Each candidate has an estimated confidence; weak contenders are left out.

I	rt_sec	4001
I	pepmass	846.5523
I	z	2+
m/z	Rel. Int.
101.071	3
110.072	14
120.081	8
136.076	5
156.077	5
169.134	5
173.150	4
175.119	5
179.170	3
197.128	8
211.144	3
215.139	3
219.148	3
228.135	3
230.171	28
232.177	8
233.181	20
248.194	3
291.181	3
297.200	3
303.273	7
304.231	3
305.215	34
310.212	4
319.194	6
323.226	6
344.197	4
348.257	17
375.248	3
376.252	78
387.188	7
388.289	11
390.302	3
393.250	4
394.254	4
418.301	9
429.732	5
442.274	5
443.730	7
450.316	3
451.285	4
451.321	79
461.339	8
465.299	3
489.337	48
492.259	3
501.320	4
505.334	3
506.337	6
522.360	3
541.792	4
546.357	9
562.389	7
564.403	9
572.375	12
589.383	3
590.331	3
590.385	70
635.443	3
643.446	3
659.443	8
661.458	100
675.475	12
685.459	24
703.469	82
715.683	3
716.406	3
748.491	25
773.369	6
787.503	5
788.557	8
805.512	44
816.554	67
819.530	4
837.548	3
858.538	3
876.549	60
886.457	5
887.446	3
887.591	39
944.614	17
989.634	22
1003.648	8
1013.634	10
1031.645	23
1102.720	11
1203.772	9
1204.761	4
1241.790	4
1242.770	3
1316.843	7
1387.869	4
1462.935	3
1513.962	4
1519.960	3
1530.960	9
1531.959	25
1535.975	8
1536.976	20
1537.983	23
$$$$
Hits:
  [+304.2071]-ALTLIAGSPLK[+304.2071] (0.99)
Modified residues: a TMTpro tag on the N-terminus and a TMTpro tag on K11
Precursor mass error: +3.4 ppm
Matched intensity: 71%
Bond coverage: 10 of 10
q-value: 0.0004
Taxon: Homo sapiens
Observed mass: 1691.090 Da
Fragment matches: 451.32 y1+; 564.40 y2+; 661.46 y3+; 748.49 y4+; 805.51 y5+; 876.55 y6+; 989.63 y7+; 1102.72 y8+; 1203.77 y9+; 1316.84 y10+; 376.25 b1+; 489.34 b2+; 590.39 b3+; 703.47 b4+; 816.55 b5+; 887.59 b6+; 944.61 b7+; 1031.65 b8+; 1241.79 b10+; 643.45 y3-H2O+; 787.50 y5-H2O+; 394.25 y5-H2O++; 858.54 y6-H2O+; 572.38 b3-H2O+; 685.46 b4-H2O+; 1013.63 b8-H2O+; 348.26 a1+; 461.34 a2+; 562.39 a3+; 675.48 a4+; 788.56 a5+; 1003.65 a8+; 837.55 p-H2O++; 197.13 internal LT-H2O; 211.14 internal PL; 215.14 internal LT; 305.22 cleaved tag

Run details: The sample is from Homo sapiens. Cells heated 3 min at 8 temperatures (41–63 °C), freeze-thaw lysis, soluble fraction digested with Lys-C/trypsin, TMTpro 16-plex labeled (two cell lines per set), HiRIEF fractionation (pI 3-10), nanoLC C18 on Q Exactive HF, DDA top5 HCD. Sample conditions: material: cells; health: childhood B cell precursor acute lymphoblastic leukemia; extract: soluble protein after heat treatment; fraction: 55. Proteolytic enzyme: trypsin. Instrument used: Q Exactive HF. Fragmentation used: HCD.